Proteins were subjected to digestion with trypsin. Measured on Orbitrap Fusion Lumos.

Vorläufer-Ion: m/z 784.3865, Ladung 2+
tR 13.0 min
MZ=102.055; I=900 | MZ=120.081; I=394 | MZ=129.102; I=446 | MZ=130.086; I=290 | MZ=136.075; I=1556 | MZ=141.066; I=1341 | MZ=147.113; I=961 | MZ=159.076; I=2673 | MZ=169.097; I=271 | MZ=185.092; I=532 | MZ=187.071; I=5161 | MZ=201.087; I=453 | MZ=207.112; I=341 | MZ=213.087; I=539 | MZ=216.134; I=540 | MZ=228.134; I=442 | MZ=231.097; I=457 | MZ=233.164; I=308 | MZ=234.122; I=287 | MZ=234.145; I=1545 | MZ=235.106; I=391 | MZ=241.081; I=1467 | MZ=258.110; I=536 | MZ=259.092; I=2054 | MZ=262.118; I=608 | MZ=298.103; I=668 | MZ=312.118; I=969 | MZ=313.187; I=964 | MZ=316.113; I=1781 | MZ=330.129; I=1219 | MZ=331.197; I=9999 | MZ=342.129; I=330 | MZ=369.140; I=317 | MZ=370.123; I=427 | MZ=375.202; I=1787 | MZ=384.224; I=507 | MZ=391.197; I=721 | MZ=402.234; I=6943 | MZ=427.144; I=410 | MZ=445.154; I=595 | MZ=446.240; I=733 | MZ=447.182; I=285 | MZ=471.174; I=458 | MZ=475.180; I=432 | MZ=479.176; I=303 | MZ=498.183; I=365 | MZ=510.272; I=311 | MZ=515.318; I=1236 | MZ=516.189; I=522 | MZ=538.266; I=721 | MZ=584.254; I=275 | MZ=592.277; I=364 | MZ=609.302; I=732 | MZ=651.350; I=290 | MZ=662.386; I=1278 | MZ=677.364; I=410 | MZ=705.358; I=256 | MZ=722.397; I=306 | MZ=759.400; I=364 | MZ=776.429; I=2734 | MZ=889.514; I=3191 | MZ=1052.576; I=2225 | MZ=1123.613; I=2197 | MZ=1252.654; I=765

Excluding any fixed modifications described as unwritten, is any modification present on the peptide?
The answer is no.

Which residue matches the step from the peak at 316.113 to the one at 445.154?
The difference is 129.041, which corresponds to glutamate (E), residue mass 129.043.

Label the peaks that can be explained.
147.113 is y1, 234.145 is y2, 331.197 is y3, 402.234 is y4, 515.318 is y5, 662.386 is y6, 776.429 is y7, 889.514 is y8, 1052.576 is y9, 1123.613 is y10, 1252.654 is y11, 187.071 is b2, 316.113 is b3, 445.154 is b4, 516.189 is b5, 129.102 is y1-H2O, 130.086 is y1-NH3, 216.134 is y2-H2O, 313.187 is y3-H2O, 384.224 is y4-H2O, 759.400 is y7-NH3, 298.103 is b3-H2O, 427.144 is b4-H2O, 498.183 is b5-H2O, 159.076 is a2, 169.097 is int AP, 185.092 is int PS, 201.087 is int EA, 207.112 is int AY-CO, 228.134 is int LN, 231.097 is int EE-CO, 234.122 is int NF-CO, 235.106 is int AY, 241.081 is int EE-H2O, 259.092 is int EE, 262.118 is int NF, 312.118 is int EEA-H2O, 330.129 is int EEA, 375.202 is int LNF, 391.197 is int YLN, 446.240 is int NFIA, 538.266 is int YLNF, 102.055 is E immonium, 120.081 is F immonium, 136.075 is Y immonium

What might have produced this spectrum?
GEEEAYLNFIAPSK (0.99)